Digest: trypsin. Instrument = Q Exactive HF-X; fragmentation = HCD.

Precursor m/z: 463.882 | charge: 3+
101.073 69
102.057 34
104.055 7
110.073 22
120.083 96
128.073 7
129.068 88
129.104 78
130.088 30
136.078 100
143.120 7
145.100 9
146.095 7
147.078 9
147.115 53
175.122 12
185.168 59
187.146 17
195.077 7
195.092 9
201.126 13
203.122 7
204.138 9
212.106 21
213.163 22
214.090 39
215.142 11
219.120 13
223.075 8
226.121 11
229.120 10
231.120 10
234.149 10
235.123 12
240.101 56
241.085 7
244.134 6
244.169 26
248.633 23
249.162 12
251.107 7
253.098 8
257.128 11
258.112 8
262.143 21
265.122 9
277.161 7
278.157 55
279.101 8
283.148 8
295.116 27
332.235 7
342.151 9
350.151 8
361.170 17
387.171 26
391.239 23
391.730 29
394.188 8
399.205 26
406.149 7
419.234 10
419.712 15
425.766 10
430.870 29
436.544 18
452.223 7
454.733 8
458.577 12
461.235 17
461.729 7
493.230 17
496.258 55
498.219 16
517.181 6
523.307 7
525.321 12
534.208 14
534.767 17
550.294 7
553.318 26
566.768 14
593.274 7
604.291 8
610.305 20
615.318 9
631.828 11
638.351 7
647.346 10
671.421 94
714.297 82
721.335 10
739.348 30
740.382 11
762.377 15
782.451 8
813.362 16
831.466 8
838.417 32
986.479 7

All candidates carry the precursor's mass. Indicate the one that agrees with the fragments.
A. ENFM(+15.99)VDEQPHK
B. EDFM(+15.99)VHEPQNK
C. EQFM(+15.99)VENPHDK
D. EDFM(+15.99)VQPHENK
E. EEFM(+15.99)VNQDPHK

C
b and y ions matched in the spectrum: 1 for A, 2 for B, 12 for C, 1 for D and 3 for E.

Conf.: very strong
Assigned peaks: y1 (147.115), y2 (262.143), y3 (399.205), y4 (496.258), y4++ (248.633), y5 (610.305), y6 (739.348), y7 (838.417), y7++ (419.712), y8++ (493.230), y9++ (566.768), b2 (258.112), y1-H2O (129.104), y1-NH3 (130.088), y2-H2O (244.134), y5-NH3 (593.274), y6-H2O (721.335), y6-H2O++ (361.170), y8-CH4SO++ (461.235), y9-CH4SO++ (534.767), b2-H2O (240.101), b2-NH3 (241.085), b3-H2O (387.171), b4-H2O (534.208), a1 (102.057), int PHD (350.151), int FM(+15.99)V (394.188), imm Q (101.073), imm M (104.055), imm H (110.073), imm F (120.083)